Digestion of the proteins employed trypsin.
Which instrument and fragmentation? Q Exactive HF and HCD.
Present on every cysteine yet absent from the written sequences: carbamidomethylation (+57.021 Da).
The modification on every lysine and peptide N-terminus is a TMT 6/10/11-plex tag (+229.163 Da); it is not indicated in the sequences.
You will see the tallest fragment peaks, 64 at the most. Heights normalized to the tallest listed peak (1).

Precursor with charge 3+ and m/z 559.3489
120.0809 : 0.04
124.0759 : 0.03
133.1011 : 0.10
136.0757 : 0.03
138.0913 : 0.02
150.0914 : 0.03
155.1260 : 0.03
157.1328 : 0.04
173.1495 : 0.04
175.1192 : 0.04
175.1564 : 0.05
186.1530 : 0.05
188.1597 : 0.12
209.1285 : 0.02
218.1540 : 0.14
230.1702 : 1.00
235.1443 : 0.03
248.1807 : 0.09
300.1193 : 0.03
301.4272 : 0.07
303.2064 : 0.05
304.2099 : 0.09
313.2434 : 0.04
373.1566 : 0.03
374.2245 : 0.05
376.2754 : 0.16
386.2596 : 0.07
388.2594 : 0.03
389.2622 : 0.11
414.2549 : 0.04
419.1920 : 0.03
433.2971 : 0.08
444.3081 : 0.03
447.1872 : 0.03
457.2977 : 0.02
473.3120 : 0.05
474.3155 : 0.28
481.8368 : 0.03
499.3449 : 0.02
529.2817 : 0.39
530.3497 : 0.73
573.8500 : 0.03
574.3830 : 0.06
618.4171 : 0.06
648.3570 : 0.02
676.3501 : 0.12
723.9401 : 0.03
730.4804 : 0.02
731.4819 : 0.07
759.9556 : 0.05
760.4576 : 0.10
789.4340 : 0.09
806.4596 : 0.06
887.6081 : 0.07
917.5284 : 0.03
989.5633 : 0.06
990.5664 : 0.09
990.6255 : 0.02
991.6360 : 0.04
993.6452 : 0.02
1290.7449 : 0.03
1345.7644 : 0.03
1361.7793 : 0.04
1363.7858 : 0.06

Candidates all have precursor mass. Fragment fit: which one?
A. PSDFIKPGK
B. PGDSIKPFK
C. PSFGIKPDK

Choice A (PSDFIKPGK). Count of matched b and y ions: 11 for A, 1 for B and 3 for C.

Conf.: 99%
Matched peaks:
ion	m/z
whole tag	230.1702
y3	530.3497
b3	529.2817
y1	376.2754
b4	676.3501
b5	789.4340
y2	433.2971
a2	386.2596
y4	887.6081
y6^2	574.3830
internal FIK	618.4171
immonium F	120.0809
b2	414.2549
b6^2	573.8500
y4^2	444.3081
a4	648.3570